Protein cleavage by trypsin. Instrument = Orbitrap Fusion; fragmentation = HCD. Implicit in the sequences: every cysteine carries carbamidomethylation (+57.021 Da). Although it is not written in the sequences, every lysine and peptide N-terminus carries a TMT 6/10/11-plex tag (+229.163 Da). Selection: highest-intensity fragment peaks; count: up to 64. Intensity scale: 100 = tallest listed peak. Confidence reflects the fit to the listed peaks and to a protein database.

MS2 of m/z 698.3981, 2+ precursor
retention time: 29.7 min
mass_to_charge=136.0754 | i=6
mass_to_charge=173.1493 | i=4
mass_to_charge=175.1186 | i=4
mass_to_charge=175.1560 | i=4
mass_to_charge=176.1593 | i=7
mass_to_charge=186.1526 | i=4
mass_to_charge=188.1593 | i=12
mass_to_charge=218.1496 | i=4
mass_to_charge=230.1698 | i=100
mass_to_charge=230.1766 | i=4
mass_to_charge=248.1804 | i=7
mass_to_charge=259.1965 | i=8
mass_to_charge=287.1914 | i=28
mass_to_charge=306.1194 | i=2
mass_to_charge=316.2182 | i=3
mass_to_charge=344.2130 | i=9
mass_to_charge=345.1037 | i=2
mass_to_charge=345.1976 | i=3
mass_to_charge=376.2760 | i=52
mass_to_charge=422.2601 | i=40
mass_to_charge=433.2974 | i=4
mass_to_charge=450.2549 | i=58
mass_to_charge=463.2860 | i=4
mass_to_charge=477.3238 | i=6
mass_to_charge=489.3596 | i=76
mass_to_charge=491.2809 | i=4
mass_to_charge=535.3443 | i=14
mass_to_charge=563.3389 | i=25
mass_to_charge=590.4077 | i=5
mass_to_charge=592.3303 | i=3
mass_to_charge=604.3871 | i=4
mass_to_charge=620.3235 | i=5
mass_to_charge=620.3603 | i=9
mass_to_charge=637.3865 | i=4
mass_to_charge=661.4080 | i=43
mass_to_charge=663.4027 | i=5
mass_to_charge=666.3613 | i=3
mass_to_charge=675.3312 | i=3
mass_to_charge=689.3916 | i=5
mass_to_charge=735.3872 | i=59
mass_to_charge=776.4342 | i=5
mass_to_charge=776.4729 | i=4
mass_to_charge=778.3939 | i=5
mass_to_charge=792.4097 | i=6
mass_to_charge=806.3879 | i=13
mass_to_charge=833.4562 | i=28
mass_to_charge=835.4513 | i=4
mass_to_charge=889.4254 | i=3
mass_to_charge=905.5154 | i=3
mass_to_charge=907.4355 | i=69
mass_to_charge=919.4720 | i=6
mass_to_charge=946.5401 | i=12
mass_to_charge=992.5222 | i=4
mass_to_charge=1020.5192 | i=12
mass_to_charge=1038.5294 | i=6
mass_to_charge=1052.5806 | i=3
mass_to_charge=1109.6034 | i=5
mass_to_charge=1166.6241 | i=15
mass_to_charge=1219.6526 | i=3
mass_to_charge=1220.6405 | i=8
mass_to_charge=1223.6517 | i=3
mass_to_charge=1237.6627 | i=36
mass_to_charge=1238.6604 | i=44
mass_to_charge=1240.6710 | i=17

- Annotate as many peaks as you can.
  376.2760  y1 +K
489.3596  y2 +I
604.3871  y3 +D
661.4080  y4 +G
776.4342  y5 +D
833.4562  y6 +G
946.5401  y7 +I
1109.6034  y8 +Y
287.1914  b1 +G
450.2549  b2 +Y
563.3389  b3 +I
620.3603  b4 +G
735.3872  b5 +D
792.4097  b6 +G
907.4355  b7 +D
1020.5192  b8 +I
889.4254  b7-H2O
259.1965  a1
422.2601  a2
535.3443  a3
992.5222  a8
689.3916  parent-H2O^2+
345.1037  GDGD internal
136.0754  immonium Y
230.1698  cleaved tag

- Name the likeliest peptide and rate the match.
  GYIGDGDIK
Estimated confidence: 0.99

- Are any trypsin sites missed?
  No missed sites.

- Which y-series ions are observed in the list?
  y1, y2, y3, y4, y5, y6, y7 and y8.

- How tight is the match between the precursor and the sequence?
  A theoretical m/z of 698.3978 puts the error at +0.4 ppm.

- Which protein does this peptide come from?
  Acyl-coenzyme A thioesterase 8 (Acot8, F7F557), residues 268 to 276.